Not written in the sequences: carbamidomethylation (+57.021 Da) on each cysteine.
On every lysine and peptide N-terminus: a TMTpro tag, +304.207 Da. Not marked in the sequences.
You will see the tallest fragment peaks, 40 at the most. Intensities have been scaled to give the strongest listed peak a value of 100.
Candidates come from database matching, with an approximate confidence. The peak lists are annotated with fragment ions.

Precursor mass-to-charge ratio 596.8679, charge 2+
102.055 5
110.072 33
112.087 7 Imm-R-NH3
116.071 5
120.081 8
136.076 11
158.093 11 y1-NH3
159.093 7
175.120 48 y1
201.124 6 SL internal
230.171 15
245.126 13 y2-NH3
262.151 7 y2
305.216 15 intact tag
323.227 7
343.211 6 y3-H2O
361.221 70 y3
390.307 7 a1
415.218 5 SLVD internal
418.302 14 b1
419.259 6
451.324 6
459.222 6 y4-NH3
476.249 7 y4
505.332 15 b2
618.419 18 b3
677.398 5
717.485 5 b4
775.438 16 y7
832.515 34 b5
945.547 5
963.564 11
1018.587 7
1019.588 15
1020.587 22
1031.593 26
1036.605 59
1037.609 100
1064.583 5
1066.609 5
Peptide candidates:
1. LSLVDVSR, 0.99
Modifications: only the fixed ones | Formula: C46[13C]7H94N12[15N]2O16 | Calculated monoisotopic mass: 1191.7148 Da | Mass error: +5.4 ppm | Explained intensity: 46% | Bond coverage: 7 of 7 | Observed mass: 1191.721 Da

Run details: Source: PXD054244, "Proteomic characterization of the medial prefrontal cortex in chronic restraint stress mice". The sample was prepared from Mus musculus. Conditions of this sample: material: medial prefrontal cortex. Digestion was done with trypsin. Spectrometer: Orbitrap Fusion Lumos.